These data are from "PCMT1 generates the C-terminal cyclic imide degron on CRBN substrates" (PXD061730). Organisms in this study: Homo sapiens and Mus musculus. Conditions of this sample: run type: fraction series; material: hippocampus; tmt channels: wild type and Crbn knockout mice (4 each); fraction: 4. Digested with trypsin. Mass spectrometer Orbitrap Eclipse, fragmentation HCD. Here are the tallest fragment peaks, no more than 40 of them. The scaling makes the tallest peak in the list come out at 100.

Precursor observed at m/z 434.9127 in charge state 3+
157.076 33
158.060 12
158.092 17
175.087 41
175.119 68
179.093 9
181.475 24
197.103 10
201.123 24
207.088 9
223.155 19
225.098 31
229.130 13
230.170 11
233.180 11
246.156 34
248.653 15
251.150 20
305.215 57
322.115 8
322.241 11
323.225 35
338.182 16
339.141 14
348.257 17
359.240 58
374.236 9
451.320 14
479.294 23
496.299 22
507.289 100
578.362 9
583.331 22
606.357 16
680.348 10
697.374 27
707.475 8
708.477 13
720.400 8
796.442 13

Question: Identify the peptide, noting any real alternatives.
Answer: (tmtpro)-W(ox)VNSHLAR
Confidence in the match: 0.90
Competing matches: none

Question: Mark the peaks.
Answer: b1 (507.289), y1 (175.119), y3 (359.240), tag ion (305.215), y2 (246.156), internal-SH (225.098), y6 (697.374), a1 (479.294), y4 (496.299), y5 (583.331), internal-HL (251.150), internal-HL-CO (223.155), y1-NH3 (158.092), internal-SHL (338.182), b2 (606.357), y4++ (248.653), internal-NSH (339.141), y2-NH3 (229.130), y7 (796.442), y6-NH3 (680.348), internal-SH-CO (197.103), internal-SH-H2O (207.088), a2 (578.362), b3 (720.400)

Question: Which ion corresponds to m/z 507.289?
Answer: The m/z 507.289 peak is b1, meaning the first residue (W), charge 1+.

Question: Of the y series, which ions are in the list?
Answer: y1, y2, y3, y4, y5, y6 and y7.